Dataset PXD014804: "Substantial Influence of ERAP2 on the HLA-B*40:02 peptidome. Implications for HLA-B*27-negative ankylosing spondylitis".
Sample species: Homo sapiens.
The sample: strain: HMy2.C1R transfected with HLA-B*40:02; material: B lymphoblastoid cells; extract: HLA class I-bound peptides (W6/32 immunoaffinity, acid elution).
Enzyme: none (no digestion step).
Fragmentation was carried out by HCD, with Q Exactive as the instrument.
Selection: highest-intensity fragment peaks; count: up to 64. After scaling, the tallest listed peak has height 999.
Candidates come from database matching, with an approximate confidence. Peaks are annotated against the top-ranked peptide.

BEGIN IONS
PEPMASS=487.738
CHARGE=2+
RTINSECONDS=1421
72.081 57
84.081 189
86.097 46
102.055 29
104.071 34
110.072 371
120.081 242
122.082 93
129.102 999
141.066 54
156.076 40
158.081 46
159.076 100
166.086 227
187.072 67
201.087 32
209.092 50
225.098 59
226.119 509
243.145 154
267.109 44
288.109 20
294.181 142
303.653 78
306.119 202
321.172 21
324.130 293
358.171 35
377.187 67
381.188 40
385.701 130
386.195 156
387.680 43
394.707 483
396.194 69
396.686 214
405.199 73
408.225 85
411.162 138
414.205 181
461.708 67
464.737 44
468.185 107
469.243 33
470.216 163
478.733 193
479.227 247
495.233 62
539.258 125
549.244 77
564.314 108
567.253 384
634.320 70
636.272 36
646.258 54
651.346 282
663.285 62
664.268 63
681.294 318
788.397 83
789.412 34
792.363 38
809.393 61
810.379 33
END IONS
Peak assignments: y_7(2+) 394.707, b_6 567.253, imm(H) 110.072, b_7 681.294, b_3 324.130, y_6 651.346, prec-NH3(2+) 479.227, imm(F) 120.081, y_1 166.086, b_8-NH3(2+) 396.686, b_3-H2O 306.119, prec-H2O(2+) 478.733, imm(K-NH3) 84.081, y_7-NH3(2+) 386.195, int(NK) 243.145, y_2 294.181, b_4 411.162, y_7-H2O(2+) 385.701, a_6 539.258, y_5 564.314, b_5 468.185, a_2 159.076, y_3 408.225, y_7 788.397, b_6-H2O 549.244, b_8(2+) 405.199, y_6-NH3 634.320, b_8-H2O(2+) 396.194, b_2 187.072, b_7-NH3 664.268, b_7-H2O 663.285, b_8 809.393, int(HS) 225.098, imm(V) 72.081, int(EH) 267.109, int(HSGV) 381.188, b_8-NH3 792.363, int(SGVN) 358.171, imm(E) 102.055
Top candidate: GEHSGVNKF - 99%
Modifications: none
Chemical formula: C42H63N13O14
Calculated mass: 973.4617 Da
Explained intensity: 67%
Bond coverage: 7 of 8
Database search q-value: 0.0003
Neutral mass: 973.461 Da
Order taken from the database: G1-E2